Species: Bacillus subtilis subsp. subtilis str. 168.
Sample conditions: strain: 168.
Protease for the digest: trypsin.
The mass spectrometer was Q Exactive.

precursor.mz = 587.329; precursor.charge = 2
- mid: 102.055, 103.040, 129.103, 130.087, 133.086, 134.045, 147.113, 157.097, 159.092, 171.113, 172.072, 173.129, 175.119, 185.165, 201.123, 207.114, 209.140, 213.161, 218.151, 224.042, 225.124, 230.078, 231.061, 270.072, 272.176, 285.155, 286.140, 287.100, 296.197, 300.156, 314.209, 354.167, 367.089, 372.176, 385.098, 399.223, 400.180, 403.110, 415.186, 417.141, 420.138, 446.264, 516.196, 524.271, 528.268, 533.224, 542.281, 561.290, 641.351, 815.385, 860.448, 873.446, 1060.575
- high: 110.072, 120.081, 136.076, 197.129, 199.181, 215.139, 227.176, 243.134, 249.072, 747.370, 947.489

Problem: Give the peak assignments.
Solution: 147.113 y1+ +K, 218.151 y2+ +A, 446.264 y4+ +DI, 561.290 y5+ +D, 747.370 y6+ +W, 860.448 y7+ +I, 947.489 y8+ +S, 1060.575 y9+ +L, 227.176 b2+ +IL, 314.209 b3+ +S, 129.103 y1-H2O+, 130.087 y1-NH3+, 201.123 y2-NH3+, 296.197 b3-H2O+, 199.181 a2+, 300.156 int. DIA, 415.186 int. DDIA, 417.141 int. WDD, 159.092 imm. W

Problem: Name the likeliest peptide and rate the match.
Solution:
#1 ILSIWDDIAK - high

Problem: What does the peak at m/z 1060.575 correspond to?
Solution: m/z 1060.575: y9+, the last 9 residues (LSIWDDIAK), charge 1+.

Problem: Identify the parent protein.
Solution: Adenine DNA glycosylase (mutY, O31584), residues 157 to 166.